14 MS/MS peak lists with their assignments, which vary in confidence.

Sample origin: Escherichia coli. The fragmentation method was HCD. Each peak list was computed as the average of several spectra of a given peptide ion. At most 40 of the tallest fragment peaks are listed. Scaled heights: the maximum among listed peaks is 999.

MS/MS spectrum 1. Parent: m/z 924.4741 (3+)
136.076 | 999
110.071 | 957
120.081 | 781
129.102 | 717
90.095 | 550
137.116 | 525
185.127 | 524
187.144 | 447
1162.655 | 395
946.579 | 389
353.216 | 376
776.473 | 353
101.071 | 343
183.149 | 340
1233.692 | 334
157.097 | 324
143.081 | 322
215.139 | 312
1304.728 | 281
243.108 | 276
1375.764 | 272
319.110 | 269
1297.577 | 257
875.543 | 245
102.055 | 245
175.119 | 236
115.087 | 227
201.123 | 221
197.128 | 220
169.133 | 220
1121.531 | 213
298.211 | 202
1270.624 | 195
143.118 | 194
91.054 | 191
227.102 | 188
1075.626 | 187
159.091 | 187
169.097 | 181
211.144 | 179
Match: GVTPVHFDSANDGVAAASEAVNLLR[Label:13C(6)15N(4)]DK[Label:13C(6)15N(2)] (0.90)
Assigned peaks: y6 776.47 | y7 875.54 | y8 946.58 | y9 1075.63 | y10 1162.66 | y11 1233.69 | y12 1304.73 | y13 1375.76 | b2 157.10 | b13 1297.58 | y1-H2O 137.12 | a2 129.10 | imm. E 102.06 | imm. H 110.07 | imm. F 120.08

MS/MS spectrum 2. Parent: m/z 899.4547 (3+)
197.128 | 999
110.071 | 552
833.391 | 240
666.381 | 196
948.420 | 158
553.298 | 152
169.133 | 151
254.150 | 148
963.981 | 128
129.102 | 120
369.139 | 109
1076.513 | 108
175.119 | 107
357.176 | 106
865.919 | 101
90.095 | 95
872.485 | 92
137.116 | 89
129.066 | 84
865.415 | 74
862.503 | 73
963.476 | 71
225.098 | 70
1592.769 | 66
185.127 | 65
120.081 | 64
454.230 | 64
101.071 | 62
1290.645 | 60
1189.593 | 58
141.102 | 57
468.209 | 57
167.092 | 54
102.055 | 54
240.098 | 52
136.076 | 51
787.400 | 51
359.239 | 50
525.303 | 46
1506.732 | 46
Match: LM[Carbamidomethyl]GAEVIPVHSGSATLKDACNE[Carbamidomethyl]ALR (0.65); else LMGAE[Carbamidomethyl]VIPVHSGSATLKDACNE[Carbamidomethyl]ALR (0.10); else [Carbamidomethyl]-LMGAEVIPVHSGSATLKDACNE[Carbamidomethyl]ALR (0.10)
Localization is not certain.
Assigned peaks, taking the likeliest candidate: y1 175.12 | y3 359.24 | y7 833.39 | y8 948.42 | y9 1076.51 | y10 1189.59 | y11 1290.65 | y15 1592.77 | y16++ 865.42 | y18++ 963.48 | internal-GAEV 357.18 | imm. E 102.06 | imm. H 110.07 | y16++ isotope 865.92 | y18++ isotope 963.98

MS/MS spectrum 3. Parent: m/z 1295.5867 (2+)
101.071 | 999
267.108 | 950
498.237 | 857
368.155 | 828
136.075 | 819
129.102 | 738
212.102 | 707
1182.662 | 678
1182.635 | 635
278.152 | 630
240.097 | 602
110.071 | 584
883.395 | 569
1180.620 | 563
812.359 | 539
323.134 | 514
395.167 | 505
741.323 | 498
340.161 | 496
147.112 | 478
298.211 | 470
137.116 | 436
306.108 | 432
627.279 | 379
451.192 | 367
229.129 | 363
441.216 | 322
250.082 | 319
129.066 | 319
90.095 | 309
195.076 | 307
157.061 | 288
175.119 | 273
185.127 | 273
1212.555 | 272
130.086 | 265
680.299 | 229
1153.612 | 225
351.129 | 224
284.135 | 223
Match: NRM[Oxidation]QQQLGDQYSELAANEGYMK (0.90)
Assigned peaks: y1 147.11 | y2 278.15 | y3 441.22 | y4 498.24 | y5 627.28 | y6 741.32 | y7 812.36 | y8 883.40 | y11 1212.56 | y1-H2O 129.10 | y1-NH3 130.09 | imm. Q 101.07 | imm. Y 136.08

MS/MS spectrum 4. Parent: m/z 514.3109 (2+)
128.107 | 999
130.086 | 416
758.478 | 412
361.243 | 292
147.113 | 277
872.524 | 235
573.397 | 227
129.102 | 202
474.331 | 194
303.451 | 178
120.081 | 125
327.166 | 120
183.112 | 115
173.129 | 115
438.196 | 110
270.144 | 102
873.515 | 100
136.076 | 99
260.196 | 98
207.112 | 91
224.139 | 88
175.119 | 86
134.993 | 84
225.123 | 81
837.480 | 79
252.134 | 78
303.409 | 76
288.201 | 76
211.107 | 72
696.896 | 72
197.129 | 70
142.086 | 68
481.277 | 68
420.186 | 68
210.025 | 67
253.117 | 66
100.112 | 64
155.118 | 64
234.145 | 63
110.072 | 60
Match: [Acetyl]-INGQVITIK (0.99)
Assigned peaks: y1 147.11 | y2 260.20 | y3 361.24 | y4 474.33 | y5 573.40 | y7 758.48 | y8 872.52 | b2 270.14 | b3 327.17 | y1-H2O 129.10 | y1-NH3 130.09 | b2-H2O 252.13 | b2-NH3 253.12 | b4-NH3 438.20 | a1 128.11 | y8 isotope 873.52

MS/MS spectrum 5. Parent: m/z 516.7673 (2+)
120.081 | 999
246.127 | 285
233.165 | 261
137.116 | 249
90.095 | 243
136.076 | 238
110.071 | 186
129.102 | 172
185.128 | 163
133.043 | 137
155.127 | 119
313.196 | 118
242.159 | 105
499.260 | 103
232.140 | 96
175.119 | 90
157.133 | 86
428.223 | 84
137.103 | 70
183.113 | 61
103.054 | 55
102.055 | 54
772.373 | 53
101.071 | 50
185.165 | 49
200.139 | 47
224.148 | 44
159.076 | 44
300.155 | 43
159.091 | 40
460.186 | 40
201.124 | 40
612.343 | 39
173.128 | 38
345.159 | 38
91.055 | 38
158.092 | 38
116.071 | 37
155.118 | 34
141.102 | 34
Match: FIC[Carbamidomethyl]IADASK[Label:13C(6)15N(2)] (0.99)
Assigned peaks: y1 155.13 | y2 242.16 | y3 313.20 | y4 428.22 | y5 499.26 | y6 612.34 | y7 772.37 | y1-H2O 137.12 | y2-H2O 224.15 | a2 233.17 | internal-IA-CO 157.13 | internal-AS 159.08 | internal-IA 185.13 | internal-IAD 300.16 | internal-C[Carbamidomethyl]IA 345.16 | internal-C[Carbamidomethyl]IAD 460.19 | imm. F 120.08 | imm. C(cam) 133.04

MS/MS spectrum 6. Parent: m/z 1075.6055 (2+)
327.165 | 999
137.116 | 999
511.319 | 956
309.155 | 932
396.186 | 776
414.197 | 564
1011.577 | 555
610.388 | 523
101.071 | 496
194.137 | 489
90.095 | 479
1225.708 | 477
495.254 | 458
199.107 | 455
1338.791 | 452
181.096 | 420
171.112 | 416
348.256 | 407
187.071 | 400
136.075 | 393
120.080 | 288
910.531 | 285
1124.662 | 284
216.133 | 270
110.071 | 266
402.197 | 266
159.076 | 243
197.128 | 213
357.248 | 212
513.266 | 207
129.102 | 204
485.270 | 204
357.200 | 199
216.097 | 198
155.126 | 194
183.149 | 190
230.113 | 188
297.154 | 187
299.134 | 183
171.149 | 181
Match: DAIPTQSVLTITSNVVYGK[Label:13C(6)15N(2)]K[Label:13C(6)15N(2)] (0.99)
Assigned peaks: y1 155.13 | y3 348.26 | y4 511.32 | y5 610.39 | y8 910.53 | y9 1011.58 | y10 1124.66 | y11 1225.71 | y12 1338.79 | b2 187.07 | y1-H2O 137.12 | a2 159.08 | internal-PTQ-H2O 309.16 | internal-PTQ 327.17 | internal-YGK[Label:13C(6)15N(2)] 357.20 | internal-TSNV 402.20 | internal-PTQS 414.20 | internal-PTQSV 513.27 | imm. Q 101.07 | imm. Y 136.08

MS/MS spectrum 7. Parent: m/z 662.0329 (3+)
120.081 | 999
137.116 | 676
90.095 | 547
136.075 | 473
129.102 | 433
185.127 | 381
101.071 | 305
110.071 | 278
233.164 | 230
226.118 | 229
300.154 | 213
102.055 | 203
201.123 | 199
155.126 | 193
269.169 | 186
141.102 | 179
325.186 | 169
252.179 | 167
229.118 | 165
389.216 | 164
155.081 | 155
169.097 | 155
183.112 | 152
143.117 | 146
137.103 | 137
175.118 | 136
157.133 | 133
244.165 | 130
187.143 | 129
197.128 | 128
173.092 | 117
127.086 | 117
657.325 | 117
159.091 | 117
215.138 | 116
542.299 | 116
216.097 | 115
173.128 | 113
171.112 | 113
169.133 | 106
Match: FIQVPTTLLSQVDSSVGGK[Label:13C(6)15N(2)] (0.90)
Assigned peaks: y1 155.13 | y3 269.17 | y6 542.30 | y7 657.33 | b3 389.22 | y1-H2O 137.12 | a2 233.16 | internal-PTT 300.15 | internal-QVP 325.19 | imm. Q 101.07 | imm. F 120.08

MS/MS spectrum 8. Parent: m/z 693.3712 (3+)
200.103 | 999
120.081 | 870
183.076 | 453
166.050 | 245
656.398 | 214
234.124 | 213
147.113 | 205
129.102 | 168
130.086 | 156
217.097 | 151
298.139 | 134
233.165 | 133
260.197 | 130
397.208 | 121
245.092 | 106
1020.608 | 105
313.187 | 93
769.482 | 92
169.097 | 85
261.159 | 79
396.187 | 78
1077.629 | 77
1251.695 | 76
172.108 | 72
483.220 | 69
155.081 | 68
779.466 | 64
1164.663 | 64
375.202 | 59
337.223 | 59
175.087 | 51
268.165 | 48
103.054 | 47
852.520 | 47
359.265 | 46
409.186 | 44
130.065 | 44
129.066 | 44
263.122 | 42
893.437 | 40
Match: AQIFNFSSGPA[Trimethyl]M[Oxidation]LPAEVLK (0.90)
Assigned peaks: y1 147.11 | y2 260.20 | y3 359.27 | y6 656.40 | y7 769.48 | b2 200.10 | b3 313.19 | y1-H2O 129.10 | y1-NH3 130.09 | y8-CH4SO 852.52 | b2-NH3 183.08 | a2 172.11 | internal-GP 155.08 | internal-PA 169.10 | internal-IF-CO 233.17 | internal-IF 261.16 | internal-GPA[Trimethyl] 268.17 | internal-PAE 298.14 | internal-IFN 375.20 | internal-PAEV 397.21 | internal-FNF 409.19 | imm. F 120.08

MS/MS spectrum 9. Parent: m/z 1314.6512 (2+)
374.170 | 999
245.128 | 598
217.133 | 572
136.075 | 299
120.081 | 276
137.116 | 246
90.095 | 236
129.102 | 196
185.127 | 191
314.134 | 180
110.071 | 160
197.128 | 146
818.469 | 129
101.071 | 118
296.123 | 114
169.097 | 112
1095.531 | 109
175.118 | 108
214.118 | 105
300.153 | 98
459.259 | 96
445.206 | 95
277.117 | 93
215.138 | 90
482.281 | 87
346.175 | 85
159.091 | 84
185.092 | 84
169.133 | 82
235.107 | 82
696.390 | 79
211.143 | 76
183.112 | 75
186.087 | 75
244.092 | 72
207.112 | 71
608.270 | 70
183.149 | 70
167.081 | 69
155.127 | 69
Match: YAPFEIPSEIYAQWDAK[Label:13C(6)15N(2)]EAGQAK[Label:13C(6)15N(2)] (0.60)
Assigned peaks: y1 155.13 | y5 482.28 | y8 818.47 | b2 235.11 | b5 608.27 | y1-H2O 137.12 | a2 207.11 | imm. Q 101.07 | imm. F 120.08 | imm. Y 136.08 | imm. W 159.09

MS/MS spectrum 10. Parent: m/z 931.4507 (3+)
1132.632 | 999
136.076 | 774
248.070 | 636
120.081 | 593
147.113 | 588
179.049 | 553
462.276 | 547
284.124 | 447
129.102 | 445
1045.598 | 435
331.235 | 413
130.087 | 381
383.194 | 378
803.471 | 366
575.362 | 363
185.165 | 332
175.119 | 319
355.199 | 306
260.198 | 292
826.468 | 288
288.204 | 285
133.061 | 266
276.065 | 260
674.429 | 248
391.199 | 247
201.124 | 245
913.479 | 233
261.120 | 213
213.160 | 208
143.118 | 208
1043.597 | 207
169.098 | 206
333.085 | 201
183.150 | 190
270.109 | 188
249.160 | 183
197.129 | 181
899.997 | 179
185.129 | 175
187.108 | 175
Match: QVEGAM[Oxidation]NGIGERAGNC[Carbamidomethyl]SLEEVIMAIK (0.90)
Assigned peaks: y1 147.11 | y2 260.20 | y3 331.24 | y4 462.28 | y5 575.36 | y6 674.43 | y7 803.47 | y9 1045.60 | y10 1132.63 | y1-H2O 129.10 | y1-NH3 130.09

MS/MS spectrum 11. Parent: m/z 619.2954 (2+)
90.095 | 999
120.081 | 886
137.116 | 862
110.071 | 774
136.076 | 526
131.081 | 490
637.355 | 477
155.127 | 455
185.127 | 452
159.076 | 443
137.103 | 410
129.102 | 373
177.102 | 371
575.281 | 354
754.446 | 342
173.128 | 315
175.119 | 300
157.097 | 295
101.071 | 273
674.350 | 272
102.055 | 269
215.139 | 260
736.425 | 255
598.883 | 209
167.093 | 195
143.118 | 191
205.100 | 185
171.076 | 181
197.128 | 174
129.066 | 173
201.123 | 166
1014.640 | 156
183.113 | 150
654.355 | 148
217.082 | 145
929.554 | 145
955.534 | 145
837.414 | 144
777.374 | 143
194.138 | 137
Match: SAAGNYVFNER[Label:13C(6)15N(4)] (0.99)
Assigned peaks: y1 185.13 | y4 575.28 | y5 674.35 | y6 837.41 | b2 159.08 | a2 131.08 | imm. E 102.06 | imm. F 120.08 | imm. Y 136.08

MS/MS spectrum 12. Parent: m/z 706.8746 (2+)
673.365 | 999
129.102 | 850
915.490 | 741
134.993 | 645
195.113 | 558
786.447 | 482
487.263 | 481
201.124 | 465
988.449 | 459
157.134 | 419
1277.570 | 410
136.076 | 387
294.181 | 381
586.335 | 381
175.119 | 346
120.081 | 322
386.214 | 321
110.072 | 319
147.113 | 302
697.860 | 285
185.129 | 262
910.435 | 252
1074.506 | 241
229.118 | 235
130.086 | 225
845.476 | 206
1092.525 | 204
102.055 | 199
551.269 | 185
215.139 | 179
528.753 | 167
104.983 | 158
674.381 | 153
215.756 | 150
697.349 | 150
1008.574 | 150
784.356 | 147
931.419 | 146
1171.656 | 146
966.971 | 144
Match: QY[Acetyl]ATTYINIVGK (0.60); else TLPPEVMANIEAK (0.20)
The fragments do not clearly separate these candidates.
Assigned peaks, taking the likeliest candidate: y1 147.11 | y9 1008.57 | y1-H2O 129.10 | y1-NH3 130.09 | b9-H2O 1092.53 | precursor-H2O++ 697.86 | imm. Y 136.08

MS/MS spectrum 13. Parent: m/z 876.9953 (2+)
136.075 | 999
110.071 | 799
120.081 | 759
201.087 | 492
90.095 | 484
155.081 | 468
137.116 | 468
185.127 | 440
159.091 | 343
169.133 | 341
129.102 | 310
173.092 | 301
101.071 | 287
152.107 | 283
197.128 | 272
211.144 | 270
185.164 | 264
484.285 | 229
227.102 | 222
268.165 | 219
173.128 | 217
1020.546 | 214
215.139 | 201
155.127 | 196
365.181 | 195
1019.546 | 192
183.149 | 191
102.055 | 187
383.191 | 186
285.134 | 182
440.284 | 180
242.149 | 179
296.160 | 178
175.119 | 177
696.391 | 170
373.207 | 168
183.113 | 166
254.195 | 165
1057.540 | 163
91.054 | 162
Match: EALSSIGIQGLTVTEVK[Label:13C(6)15N(2)] (0.90)
Assigned peaks: y1 155.13 | y2 254.20 | y4 484.29 | b2 201.09 | y1-H2O 137.12 | b3-H2O 296.16 | b4-H2O 383.19 | a1 102.06 | a2 173.09 | imm. Q 101.07

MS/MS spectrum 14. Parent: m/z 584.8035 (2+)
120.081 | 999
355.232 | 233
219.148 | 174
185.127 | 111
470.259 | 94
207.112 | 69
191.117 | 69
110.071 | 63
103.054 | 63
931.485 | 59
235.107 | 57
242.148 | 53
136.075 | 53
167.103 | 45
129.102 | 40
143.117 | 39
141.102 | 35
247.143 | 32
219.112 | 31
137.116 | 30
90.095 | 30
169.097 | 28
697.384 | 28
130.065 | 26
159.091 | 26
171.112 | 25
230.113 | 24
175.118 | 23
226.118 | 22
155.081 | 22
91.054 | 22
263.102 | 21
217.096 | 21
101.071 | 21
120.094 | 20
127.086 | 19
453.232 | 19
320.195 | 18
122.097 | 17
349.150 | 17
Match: FVSFN[Deamidated]IN[Deamidated]GLR (0.50); else FVSFNIN[Deamidated]GLR[Deamidated] (0.10)
Localization is not certain.
Assigned peaks, taking the likeliest candidate: y1 175.12 | b2 247.14 | y8-NH3++ 453.23 | a2 219.15 | internal-GL-CO 143.12 | internal-GL 171.11 | internal-SF-CO 207.11 | internal-SF-H2O 217.10 | internal-SF 235.11 | internal-FN[Deamidated] 263.10 | imm. F 120.08